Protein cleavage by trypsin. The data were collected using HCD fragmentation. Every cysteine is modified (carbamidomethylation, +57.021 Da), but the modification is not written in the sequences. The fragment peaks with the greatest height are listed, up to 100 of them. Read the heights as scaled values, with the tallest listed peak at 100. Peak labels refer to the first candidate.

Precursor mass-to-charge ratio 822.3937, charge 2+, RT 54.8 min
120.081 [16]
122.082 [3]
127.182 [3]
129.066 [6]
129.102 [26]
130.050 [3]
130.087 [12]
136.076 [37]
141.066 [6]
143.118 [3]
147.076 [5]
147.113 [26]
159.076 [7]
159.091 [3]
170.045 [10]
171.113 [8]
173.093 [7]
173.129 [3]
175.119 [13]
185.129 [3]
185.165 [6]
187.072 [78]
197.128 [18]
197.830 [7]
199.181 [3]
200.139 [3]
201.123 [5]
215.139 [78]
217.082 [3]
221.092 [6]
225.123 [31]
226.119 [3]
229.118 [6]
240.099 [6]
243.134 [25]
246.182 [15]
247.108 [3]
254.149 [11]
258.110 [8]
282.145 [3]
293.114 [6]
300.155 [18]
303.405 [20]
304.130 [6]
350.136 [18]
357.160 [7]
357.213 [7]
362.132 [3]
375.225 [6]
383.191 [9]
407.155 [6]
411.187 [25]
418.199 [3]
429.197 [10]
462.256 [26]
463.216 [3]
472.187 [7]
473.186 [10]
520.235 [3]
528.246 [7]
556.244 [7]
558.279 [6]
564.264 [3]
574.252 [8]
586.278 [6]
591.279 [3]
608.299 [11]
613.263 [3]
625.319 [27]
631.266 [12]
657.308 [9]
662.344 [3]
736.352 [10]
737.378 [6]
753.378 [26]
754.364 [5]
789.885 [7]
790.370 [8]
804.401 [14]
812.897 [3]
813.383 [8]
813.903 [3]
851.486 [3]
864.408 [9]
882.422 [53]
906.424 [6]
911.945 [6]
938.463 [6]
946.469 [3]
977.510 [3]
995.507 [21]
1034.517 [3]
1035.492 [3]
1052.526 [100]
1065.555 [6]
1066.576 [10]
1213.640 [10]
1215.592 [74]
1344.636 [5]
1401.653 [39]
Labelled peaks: 147.113 y1; 246.182 y2; 375.225 y3; 462.256 y4; 625.319 y5; 753.378 y6; 882.422 y7; 995.507 y8; 1052.526 y9; 1215.592 y10; 608.299 y10^2; 1344.636 y11; 1401.653 y12; 243.134 b2; 300.155 b3; 429.197 b4; 129.102 y1-18; 130.087 y1-17; 357.213 y3-18; 736.352 y6-17; 864.408 y7-18; 1034.517 y9-18; 1035.492 y9-17; 225.123 b2-18; 282.145 b3-18; 411.187 b4-18; 574.252 b5-18; 215.139 a2; 813.383 p-18^2; 143.118 int(LG-28); 159.076 int(GE-28); 171.113 int(LG); 187.072 int(GE); 201.123 int(EV-28); 217.082 int(SE); 221.092 int(YG); 229.118 int(EV); 240.099 int(EQ-18); 258.110 int(EQ); 293.114 int(EY); 350.136 int(GEY); 407.155 int(GEYG); 463.216 int(LGEY); 136.076 imm Y
Candidate: ELGEYGLEQYSEVK
Posterior probability: 99%
Error: +0.1 ppm | Matched intensity: 72% | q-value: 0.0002 | Residues whose order the peaks leave open: E1-L2